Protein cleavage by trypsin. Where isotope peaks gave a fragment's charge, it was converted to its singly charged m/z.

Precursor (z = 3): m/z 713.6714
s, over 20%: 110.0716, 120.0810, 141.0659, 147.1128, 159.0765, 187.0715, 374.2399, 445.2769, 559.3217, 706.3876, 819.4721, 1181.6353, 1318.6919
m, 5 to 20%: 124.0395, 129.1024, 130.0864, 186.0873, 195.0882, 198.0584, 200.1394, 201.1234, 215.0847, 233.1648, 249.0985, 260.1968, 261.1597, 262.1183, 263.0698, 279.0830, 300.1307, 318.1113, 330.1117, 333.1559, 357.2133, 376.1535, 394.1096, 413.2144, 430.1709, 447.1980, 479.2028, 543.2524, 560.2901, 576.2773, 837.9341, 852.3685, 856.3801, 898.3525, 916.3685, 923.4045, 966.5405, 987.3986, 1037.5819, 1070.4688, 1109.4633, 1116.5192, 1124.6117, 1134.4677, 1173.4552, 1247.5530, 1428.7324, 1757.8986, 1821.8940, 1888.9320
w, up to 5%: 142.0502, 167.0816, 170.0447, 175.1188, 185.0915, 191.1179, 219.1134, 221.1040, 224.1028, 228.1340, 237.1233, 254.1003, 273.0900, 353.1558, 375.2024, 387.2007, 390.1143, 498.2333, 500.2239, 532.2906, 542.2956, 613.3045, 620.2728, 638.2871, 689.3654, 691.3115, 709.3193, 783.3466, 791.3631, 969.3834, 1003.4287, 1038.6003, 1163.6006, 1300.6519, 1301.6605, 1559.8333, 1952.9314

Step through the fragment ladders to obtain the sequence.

With m/z 713.6714 and charge 3+, the precursor has a neutral mass of 2137.992 Da.

y series read C-terminus first; origin at water plus a proton (19.018):
y1 147.1128: +128.0950 = K
y2 260.1968: +113.0840 = L/I
y3 374.2399: +114.0431 = N
y4 445.2769: +71.0370 = A
y5 559.3217: +114.0448 = N
y6 706.3876: +147.0659 = F
y7 819.4721: +113.0845 = L/I
y8 966.5405: +147.0684 = F
y9 1037.5819: +71.0414 = A
y10 1124.6117: +87.0298 = S
y11 1181.6353: +57.0236 = G
y12 1318.6919: +137.0566 = H
y14 1559.8333: +241.1414 = tentatively L/I + Q, order unknown
y16 1821.8940: +262.0607 = tentatively D + M(+15.99), order unknown
y17 1952.9314: +131.0374 = M
How far from the last y ion to MH+? 186.07 = tentatively W, or A + D, or E + G, order unknown

We read the b series from the N-terminus, starting from a proton (1.007):
b 187.0715: +186.0642 = tentatively W, or A + D, or E + G, order unknown
b 318.1113: +131.0398 = M

Combined: [186.0642 Da]M[262.0607 Da][241.1414 Da]HGSAFLFNANLK. These steps give only the mass of each gap. L = Leu or Ile.

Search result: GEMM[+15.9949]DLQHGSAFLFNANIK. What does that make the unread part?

The gap of 186.0642 is GE, calculated 186.064.
The gap of 262.0607 is M[+15.9949]D, calculated 262.062.
The gap of 241.1414 is LQ, calculated 241.143.
Its calculated mass is 2137.992 Da, and the precursor gives 2137.992.

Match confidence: 0.98
Annotation: 120.08 [immonium F] | 159.08 [a2] | 706.39 [y6] | 187.07 [b2] | 110.07 [immonium H] | 1318.69 [y12] | 819.47 [y7] | 147.11 [y1] | 559.32 [y5] | 1181.64 [y11] | 374.24 [y3] | 445.28 [y4] | 186.09 [NA internal] | 260.20 [y2] | 966.54 [y8] | 233.16 [FL-28 internal] | 262.12 [FN internal] | 129.10 [y1-18] | 394.11 [MM[+15.9949]D internal] | 130.09 [y1-17] | 318.11 [b3] | 263.07 [M[+15.9949]D internal] | 447.20 [FNAN internal] | 279.08 [MM[+15.9949] internal] | 357.21 [y3-17] | 300.13 [NAN internal] | 1428.73 [y13-18] | 261.16 [FL internal] | 1757.90 [y16-64] | 1821.89 [y16] | 200.14 [NI-28 internal] | 376.15 [M[+15.9949]DL internal] | 1124.61 [y10] | 333.16 [FNA internal] | 195.09 [HG internal] | 1109.46 [b11-64] | 1888.93 [y17-64] | 1037.58 [y9] | 413.21 [NANI internal] | 837.93 [y15(2+)] | 542.30 [y5-17] | 1559.83 [y14] | 375.20 [LFN internal] | 353.16 [HGSA internal] | 191.12 [AF-28 internal] | 1952.93 [y17] | 689.37 [y6-17] | 219.11 [AF internal] | 1301.66 [y12-17] | 228.13 [NI internal] | 1038.60 [y9 isotope]